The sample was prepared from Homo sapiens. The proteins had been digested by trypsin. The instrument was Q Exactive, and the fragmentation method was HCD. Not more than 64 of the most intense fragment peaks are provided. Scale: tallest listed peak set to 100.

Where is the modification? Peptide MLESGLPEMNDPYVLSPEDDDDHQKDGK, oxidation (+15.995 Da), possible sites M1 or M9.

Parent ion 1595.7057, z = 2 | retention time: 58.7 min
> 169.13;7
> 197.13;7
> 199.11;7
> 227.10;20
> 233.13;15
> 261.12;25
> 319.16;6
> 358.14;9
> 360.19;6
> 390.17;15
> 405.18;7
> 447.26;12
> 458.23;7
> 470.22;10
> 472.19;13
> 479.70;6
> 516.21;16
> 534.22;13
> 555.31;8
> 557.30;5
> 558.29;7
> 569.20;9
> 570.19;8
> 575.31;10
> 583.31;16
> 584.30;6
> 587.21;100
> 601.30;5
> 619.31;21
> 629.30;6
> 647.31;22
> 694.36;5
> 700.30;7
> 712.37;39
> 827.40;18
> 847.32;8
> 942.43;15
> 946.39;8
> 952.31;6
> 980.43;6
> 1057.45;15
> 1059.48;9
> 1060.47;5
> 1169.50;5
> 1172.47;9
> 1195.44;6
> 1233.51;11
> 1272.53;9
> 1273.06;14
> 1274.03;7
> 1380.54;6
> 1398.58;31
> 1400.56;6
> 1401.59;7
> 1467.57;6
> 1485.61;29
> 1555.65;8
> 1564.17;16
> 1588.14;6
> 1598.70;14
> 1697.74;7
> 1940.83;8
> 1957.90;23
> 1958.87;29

b2 at 261.12, b3 at 390.17 and b6 at 647.31 can be explained by M1 but not by M9. The modification is assigned to M1: M[Oxidation]LESGLPEMNDPYVLSPEDDDDHQKDGK.

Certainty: 99%
Fragment ions: 319.16 y3 | 447.26 y4 | 575.31 y5 | 712.37 y6 | 827.40 y7 | 942.43 y8 | 1057.45 y9 | 1172.47 y10 | 1398.58 y12 | 1485.61 y13 | 1598.70 y14 | 1697.74 y15 | 1957.90 y17 | 1272.53 y22 2+ | 261.12 b2 | 390.17 b3 | 534.22 b5 | 647.31 b6 | 1233.51 b11 | 557.30 y5-H2O | 558.29 y5-NH3 | 694.36 y6-H2O | 1380.54 y12-H2O | 1467.57 y13-H2O | 1940.83 y17-NH3 | 197.13 b2-CH4SO | 470.22 b5-CH4SO | 516.21 b5-H2O | 583.31 b6-CH4SO | 629.30 b6-H2O | 233.13 a2 | 619.31 a6 | 199.11 internal PE-CO | 227.10 internal PE | 358.14 internal PEM | 360.19 internal PYV | 472.19 internal PEMN | 587.21 internal PEMND